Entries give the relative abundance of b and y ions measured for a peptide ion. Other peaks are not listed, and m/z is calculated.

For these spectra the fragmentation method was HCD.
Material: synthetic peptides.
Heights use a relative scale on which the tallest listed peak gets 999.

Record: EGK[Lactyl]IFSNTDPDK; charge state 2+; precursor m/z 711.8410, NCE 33
m/z = 147.113; int = 290; ion = y1 | m/z = 262.140; int = 78; ion = y2 | m/z = 359.193; int = 870; ion = y3 | m/z = 387.187; int = 798; ion = b3 |
m/z = 474.219; int = 116; ion = y4 | m/z = 500.271; int = 22; ion = b4 | m/z = 575.267; int = 91; ion = y5 | m/z = 647.320; int = 24; ion = y11++ |
m/z = 689.310; int = 138; ion = y6 | m/z = 776.342; int = 496; ion = y7 | m/z = 923.411; int = 999; ion = y8 | m/z = 1036.495; int = 443; ion = y9

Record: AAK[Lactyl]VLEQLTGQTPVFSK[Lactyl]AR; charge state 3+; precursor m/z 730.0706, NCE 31
m/z = 143.081; int = 99; ion = b2 | m/z = 175.119; int = 259; ion = y1 | m/z = 246.156; int = 66; ion = y2 | m/z = 267.156; int = 41; ion = y4++ |
m/z = 340.690; int = 10; ion = y5++ | m/z = 343.198; int = 678; ion = b3 | m/z = 390.224; int = 17; ion = y6++ | m/z = 406.729; int = 18; ion = b7++ |
m/z = 438.751; int = 189; ion = y7++ | m/z = 442.266; int = 212; ion = b4 | m/z = 446.272; int = 23; ion = y3 | m/z = 489.274; int = 88; ion = y8++ |
m/z = 513.795; int = 13; ion = b9++ | m/z = 533.304; int = 139; ion = y4 | m/z = 555.350; int = 177; ion = b5 | m/z = 581.814; int = 48; ion = y10++ |
m/z = 606.335; int = 10; ion = b11++ | m/z = 632.338; int = 72; ion = y11++ | m/z = 680.373; int = 459; ion = y5 | m/z = 684.393; int = 136; ion = b6 |
m/z = 779.441; int = 131; ion = y6 | m/z = 812.451; int = 307; ion = b7 | m/z = 876.494; int = 999; ion = y7 | m/z = 923.507; int = 42; ion = y16++ |
m/z = 925.535; int = 79; ion = b8 | m/z = 972.028; int = 8; ion = b17++ | m/z = 977.541; int = 178; ion = y8 | m/z = 1007.546; int = 10; ion = b18++ |
m/z = 1026.583; int = 36; ion = b9 | m/z = 1083.604; int = 10; ion = b10 | m/z = 1105.600; int = 32; ion = y9 | m/z = 1162.621; int = 131; ion = y10 |
m/z = 1263.669; int = 109; ion = y11 | m/z = 1312.711; int = 22; ion = b12 | m/z = 1376.753; int = 15; ion = y12

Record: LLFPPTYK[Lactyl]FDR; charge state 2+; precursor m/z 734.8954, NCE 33
m/z = 175.119; int = 132; ion = y1 | m/z = 227.175; int = 331; ion = b2 | m/z = 290.146; int = 16; ion = y2 | m/z = 374.244; int = 35; ion = b3 |
m/z = 437.214; int = 34; ion = y3 | m/z = 451.224; int = 24; ion = y6++ | m/z = 471.297; int = 10; ion = b4 | m/z = 499.751; int = 268; ion = y7++ |
m/z = 548.277; int = 999; ion = y8++ | m/z = 621.811; int = 14; ion = y9++ | m/z = 637.330; int = 48; ion = y4 | m/z = 800.394; int = 76; ion = y5 |
m/z = 901.441; int = 110; ion = y6 | m/z = 998.494; int = 605; ion = y7 | m/z = 1095.547; int = 735; ion = y8 | m/z = 1242.615; int = 153; ion = y9 |
m/z = 1355.699; int = 12; ion = y10

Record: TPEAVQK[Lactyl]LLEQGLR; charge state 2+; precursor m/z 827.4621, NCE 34
m/z = 175.119; int = 164; ion = y1 | m/z = 199.108; int = 377; ion = b2 | m/z = 328.150; int = 310; ion = b3 | m/z = 345.224; int = 151; ion = y3 |
m/z = 399.187; int = 475; ion = b4 | m/z = 470.261; int = 183; ion = b8++ | m/z = 473.283; int = 219; ion = y4 | m/z = 498.256; int = 211; ion = b5 |
m/z = 602.326; int = 281; ion = y5 | m/z = 715.410; int = 392; ion = y6 | m/z = 776.938; int = 92; ion = y13++ | m/z = 826.430; int = 48; ion = b7 |
m/z = 828.494; int = 513; ion = y7 | m/z = 1028.610; int = 653; ion = y8 | m/z = 1156.668; int = 999; ion = y9 | m/z = 1255.737; int = 572; ion = y10 |
m/z = 1326.774; int = 476; ion = y11 | m/z = 1455.817; int = 260; ion = y12

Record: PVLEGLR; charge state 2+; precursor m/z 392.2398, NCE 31
m/z = 175.119; int = 91; ion = y1 | m/z = 197.128; int = 385; ion = b2 | m/z = 288.203; int = 21; ion = y2 | m/z = 310.213; int = 39; ion = b3 |
m/z = 343.713; int = 5; ion = y6++ | m/z = 345.224; int = 139; ion = y3 | m/z = 439.255; int = 11; ion = b4 | m/z = 474.267; int = 241; ion = y4 |
m/z = 496.277; int = 4; ion = b5 | m/z = 587.351; int = 999; ion = y5 | m/z = 609.361; int = 1; ion = b6 | m/z = 686.420; int = 400; ion = y6

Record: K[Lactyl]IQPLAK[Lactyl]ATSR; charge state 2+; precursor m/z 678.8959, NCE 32
m/z = 175.119; int = 56; ion = y1 | m/z = 262.151; int = 37; ion = y2 | m/z = 314.207; int = 430; ion = b2 | m/z = 317.680; int = 4; ion = y5++ |
m/z = 353.198; int = 22; ion = y6++ | m/z = 363.199; int = 60; ion = y3 | m/z = 409.740; int = 12; ion = y7++ | m/z = 434.236; int = 140; ion = y4 |
m/z = 442.266; int = 266; ion = b3 | m/z = 458.267; int = 79; ion = y8++ | m/z = 522.296; int = 19; ion = y9++ | m/z = 539.319; int = 3; ion = b4 |
m/z = 548.324; int = 2; ion = b9++ | m/z = 578.838; int = 1; ion = y10++ | m/z = 634.352; int = 105; ion = y5 | m/z = 652.403; int = 4; ion = b5 |
m/z = 705.389; int = 107; ion = y6 | m/z = 723.440; int = 6; ion = b6 | m/z = 818.473; int = 60; ion = y7 | m/z = 915.526; int = 999; ion = y8 |
m/z = 923.556; int = 3; ion = b7 | m/z = 994.593; int = 1; ion = b8 | m/z = 1043.584; int = 465; ion = y9 | m/z = 1095.641; int = 1; ion = b9 |
m/z = 1156.668; int = 44; ion = y10

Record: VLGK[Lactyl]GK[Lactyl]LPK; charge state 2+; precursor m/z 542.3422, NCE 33
m/z = 147.113; int = 50; ion = y1 | m/z = 213.160; int = 203; ion = b2 | m/z = 244.166; int = 290; ion = y2 | m/z = 270.181; int = 25; ion = b3 |
m/z = 357.250; int = 97; ion = y3 | m/z = 407.755; int = 56; ion = y6++ | m/z = 436.266; int = 49; ion = y7++ | m/z = 470.297; int = 16; ion = b4 |
m/z = 492.808; int = 117; ion = y8++ | m/z = 527.319; int = 6; ion = b5 | m/z = 557.366; int = 30; ion = y4 | m/z = 614.387; int = 354; ion = y5 |
m/z = 727.435; int = 22; ion = b6 | m/z = 814.503; int = 104; ion = y6 | m/z = 871.525; int = 999; ion = y7 | m/z = 984.609; int = 140; ion = y8

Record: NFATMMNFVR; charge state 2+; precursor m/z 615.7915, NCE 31
m/z = 175.119; int = 322; ion = y1 | m/z = 262.119; int = 687; ion = b2 | m/z = 274.187; int = 55; ion = y2 | m/z = 333.156; int = 350; ion = b3 |
m/z = 421.256; int = 51; ion = y3 | m/z = 434.203; int = 21; ion = b4 | m/z = 449.717; int = 1; ion = y7++ | m/z = 535.299; int = 194; ion = y4 |
m/z = 565.244; int = 24; ion = b5 | m/z = 666.339; int = 367; ion = y5 | m/z = 696.284; int = 10; ion = b6 | m/z = 797.380; int = 371; ion = y6 |
m/z = 898.427; int = 791; ion = y7 | m/z = 969.464; int = 999; ion = y8 | m/z = 1116.533; int = 69; ion = y9

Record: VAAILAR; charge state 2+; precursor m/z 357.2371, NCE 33
m/z = 175.119; int = 490; ion = y1 | m/z = 242.150; int = 220; ion = b3 | m/z = 246.156; int = 190; ion = y2 | m/z = 355.234; int = 40; ion = b4 |
m/z = 359.240; int = 340; ion = y3 | m/z = 472.324; int = 999; ion = y4

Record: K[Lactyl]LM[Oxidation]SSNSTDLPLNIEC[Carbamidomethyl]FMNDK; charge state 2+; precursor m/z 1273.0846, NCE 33
m/z = 147.113; int = 200; ion = y1 | m/z = 262.140; int = 247; ion = y2 | m/z = 314.207; int = 999; ion = b2 | m/z = 376.183; int = 602; ion = y3 |
m/z = 461.243; int = 824; ion = b3 | m/z = 507.223; int = 539; ion = y4 | m/z = 548.275; int = 87; ion = b4 | m/z = 654.292; int = 556; ion = y5 |
m/z = 749.350; int = 122; ion = b6 | m/z = 1052.456; int = 188; ion = b9 | m/z = 1165.541; int = 96; ion = b10

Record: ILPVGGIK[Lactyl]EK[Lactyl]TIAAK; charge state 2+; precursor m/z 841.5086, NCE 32
m/z = 147.113; int = 503; ion = y1 | m/z = 218.150; int = 277; ion = y2 | m/z = 227.175; int = 354; ion = b2 | m/z = 289.187; int = 335; ion = y3 |
m/z = 324.228; int = 77; ion = b3 | m/z = 402.271; int = 104; ion = y4 | m/z = 423.297; int = 11; ion = b4 | m/z = 480.318; int = 33; ion = b5 |
m/z = 503.319; int = 94; ion = y5 | m/z = 516.800; int = 123; ion = y8++ | m/z = 537.340; int = 32; ion = b6 | m/z = 630.364; int = 110; ion = y11++ |
m/z = 640.877; int = 12; ion = b11++ | m/z = 650.424; int = 27; ion = b7 | m/z = 679.898; int = 84; ion = y12++ | m/z = 697.419; int = 14; ion = b12++ |
m/z = 703.435; int = 154; ion = y6 | m/z = 728.424; int = 999; ion = y13++ | m/z = 768.456; int = 15; ion = b14++ | m/z = 784.967; int = 104; ion = y14++ |
m/z = 832.477; int = 300; ion = y7 | m/z = 850.540; int = 7; ion = b8 | m/z = 1032.594; int = 269; ion = y8 | m/z = 1145.678; int = 50; ion = y9 |
m/z = 1202.699; int = 102; ion = y10 | m/z = 1259.721; int = 714; ion = y11 | m/z = 1358.789; int = 138; ion = y12 | m/z = 1455.842; int = 204; ion = y13